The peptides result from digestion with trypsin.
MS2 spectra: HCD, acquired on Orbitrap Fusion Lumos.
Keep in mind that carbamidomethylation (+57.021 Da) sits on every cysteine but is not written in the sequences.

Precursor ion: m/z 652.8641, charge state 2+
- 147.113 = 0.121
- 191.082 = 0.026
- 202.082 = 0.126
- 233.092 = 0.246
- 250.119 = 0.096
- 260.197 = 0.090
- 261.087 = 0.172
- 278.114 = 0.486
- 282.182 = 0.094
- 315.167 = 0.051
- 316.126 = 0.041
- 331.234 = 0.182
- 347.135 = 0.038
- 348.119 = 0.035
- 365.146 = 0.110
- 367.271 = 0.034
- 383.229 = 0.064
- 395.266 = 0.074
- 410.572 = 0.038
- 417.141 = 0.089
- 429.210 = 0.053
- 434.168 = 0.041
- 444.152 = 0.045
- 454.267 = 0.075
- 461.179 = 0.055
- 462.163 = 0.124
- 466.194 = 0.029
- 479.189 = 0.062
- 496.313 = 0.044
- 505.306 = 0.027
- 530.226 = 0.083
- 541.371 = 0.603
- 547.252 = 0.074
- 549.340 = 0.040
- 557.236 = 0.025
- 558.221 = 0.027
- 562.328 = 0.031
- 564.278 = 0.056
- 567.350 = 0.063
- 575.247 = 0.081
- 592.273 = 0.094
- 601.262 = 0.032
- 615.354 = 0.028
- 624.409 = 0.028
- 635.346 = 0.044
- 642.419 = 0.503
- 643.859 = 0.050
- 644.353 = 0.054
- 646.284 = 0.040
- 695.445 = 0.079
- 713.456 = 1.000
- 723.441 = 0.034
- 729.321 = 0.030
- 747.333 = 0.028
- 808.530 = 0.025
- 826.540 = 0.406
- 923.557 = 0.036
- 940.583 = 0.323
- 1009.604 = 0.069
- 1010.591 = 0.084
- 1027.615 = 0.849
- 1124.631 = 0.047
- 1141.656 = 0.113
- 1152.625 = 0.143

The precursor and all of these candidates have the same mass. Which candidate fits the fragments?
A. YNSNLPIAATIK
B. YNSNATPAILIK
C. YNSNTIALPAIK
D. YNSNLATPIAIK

D = YNSNLATPIAIK.

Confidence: high, 99%
Ions assigned: 147.113 y1; 202.082 internal-NS; 250.119 a2; 260.197 y2; 261.087 b2-NH3; 278.114 b2; 282.182 internal-PIA; 315.167 internal-SNL; 316.126 internal-NSN; 331.234 y3; 347.135 b3-H2O; 348.119 b3-NH3; 365.146 b3; 383.229 internal-LATP; 395.266 internal-PIAI; 429.210 internal-NSNL; 461.179 b4-H2O; 462.163 b4-NH3; 479.189 b4; 505.306 y10-H2O^2+; 541.371 y5; 562.328 y11-H2O^2+; 564.278 a5; 575.247 b5-NH3; 592.273 b5; 624.409 y6-H2O; 642.419 y6; 643.859 prec-H2O^2+; 644.353 prec-NH3^2+; 646.284 b6-NH3; 695.445 y7-H2O; 713.456 y7; 747.333 b7-NH3; 808.530 y8-H2O; 826.540 y8; 923.557 y9-NH3; 940.583 y9; 1009.604 y10-H2O; 1010.591 y10-NH3; 1027.615 y10; 1124.631 y11-NH3; 1141.656 y11